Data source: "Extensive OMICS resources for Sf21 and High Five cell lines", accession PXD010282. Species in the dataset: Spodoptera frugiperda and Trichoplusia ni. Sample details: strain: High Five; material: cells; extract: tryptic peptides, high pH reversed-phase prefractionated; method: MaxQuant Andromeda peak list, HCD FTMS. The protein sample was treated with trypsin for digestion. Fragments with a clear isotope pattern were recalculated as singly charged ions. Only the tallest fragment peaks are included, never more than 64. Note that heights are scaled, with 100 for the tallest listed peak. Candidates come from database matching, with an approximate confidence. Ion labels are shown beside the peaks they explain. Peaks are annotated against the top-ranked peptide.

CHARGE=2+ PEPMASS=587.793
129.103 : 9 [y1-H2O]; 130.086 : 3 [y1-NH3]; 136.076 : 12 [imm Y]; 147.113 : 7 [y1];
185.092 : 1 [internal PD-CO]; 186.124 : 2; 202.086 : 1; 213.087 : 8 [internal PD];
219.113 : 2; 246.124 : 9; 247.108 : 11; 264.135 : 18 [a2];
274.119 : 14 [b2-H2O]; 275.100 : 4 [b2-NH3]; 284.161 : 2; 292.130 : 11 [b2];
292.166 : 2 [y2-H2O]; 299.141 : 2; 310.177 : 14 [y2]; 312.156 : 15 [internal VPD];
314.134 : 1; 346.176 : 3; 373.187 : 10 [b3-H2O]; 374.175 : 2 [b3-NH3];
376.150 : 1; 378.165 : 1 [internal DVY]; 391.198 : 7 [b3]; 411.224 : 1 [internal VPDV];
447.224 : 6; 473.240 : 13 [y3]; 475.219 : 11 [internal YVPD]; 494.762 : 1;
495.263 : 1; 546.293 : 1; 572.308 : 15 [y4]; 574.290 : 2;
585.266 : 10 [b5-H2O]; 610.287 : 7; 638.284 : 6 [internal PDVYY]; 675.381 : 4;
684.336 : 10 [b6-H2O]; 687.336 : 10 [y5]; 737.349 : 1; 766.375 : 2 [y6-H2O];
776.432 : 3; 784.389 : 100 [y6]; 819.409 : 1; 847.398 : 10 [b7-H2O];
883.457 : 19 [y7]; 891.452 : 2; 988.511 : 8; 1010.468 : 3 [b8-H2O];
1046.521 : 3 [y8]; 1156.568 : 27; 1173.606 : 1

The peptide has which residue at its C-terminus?
Lysine (K).

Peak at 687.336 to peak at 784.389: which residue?
The step is 97.053; proline (P) has residue mass 97.053 and matches it.

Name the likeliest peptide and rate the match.
1) QYVPDVYYK - 99%

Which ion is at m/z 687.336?
The ion y5 gives the peak at m/z 687.336; it corresponds to the last 5 residues (DVYYK), charge 1+.

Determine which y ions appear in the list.
y1, y2, y3, y4, y5, y6, y7 and y8.